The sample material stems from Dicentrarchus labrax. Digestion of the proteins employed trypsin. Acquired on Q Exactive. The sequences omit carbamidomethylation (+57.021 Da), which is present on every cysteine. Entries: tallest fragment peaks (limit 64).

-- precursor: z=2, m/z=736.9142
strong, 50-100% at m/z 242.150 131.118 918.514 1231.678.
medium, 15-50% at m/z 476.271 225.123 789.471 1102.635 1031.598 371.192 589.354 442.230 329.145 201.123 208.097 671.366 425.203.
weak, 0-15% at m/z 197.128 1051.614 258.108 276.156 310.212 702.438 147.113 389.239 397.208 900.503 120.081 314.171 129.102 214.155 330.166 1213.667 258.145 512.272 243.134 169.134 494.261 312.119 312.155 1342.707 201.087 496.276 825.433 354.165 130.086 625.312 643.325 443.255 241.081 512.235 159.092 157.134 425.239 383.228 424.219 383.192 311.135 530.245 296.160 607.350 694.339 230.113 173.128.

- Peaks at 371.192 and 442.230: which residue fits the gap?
  Spacing 71.038 -> alanine (A), residue mass 71.037.

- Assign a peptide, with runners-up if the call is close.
  LQEAIESLLSLEK
Confidence: 0.99
Alternative assignments: none

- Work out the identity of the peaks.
  y1-H2O 129.102
y1-NH3 130.086
y1 147.113
int(SL-CO) 173.128
int(EA) 201.087
int(SL) 201.123
a2 214.155
b2-NH3 225.123
int(QE-CO) 230.113
b2 242.150
int(IE) 243.134
int(QE) 258.108
y2-H2O 258.145
y2 276.156
int(EAI-H2O) 296.160
int(QEA-H2O) 311.135
int(IES-H2O) 312.155
int(EAI) 314.171
int(QEA) 329.145
int(IES) 330.166
b3-NH3 354.165
b3 371.192
y3 389.239
b4-H2O 424.219
b4-NH3 425.203
b4 442.230
y4 476.271
y5 589.354
y12-H2O++ 671.366
y6 702.438
y7 789.471
y8-H2O 900.503
y8 918.514
y9 1031.598
y10 1102.635
y11-H2O 1213.667
y11 1231.678
y12-NH3 1342.707

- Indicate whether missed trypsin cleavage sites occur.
  None present.

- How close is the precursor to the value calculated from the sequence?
  Compared with the calculated m/z (736.9140), the error amounts to +0.3 ppm.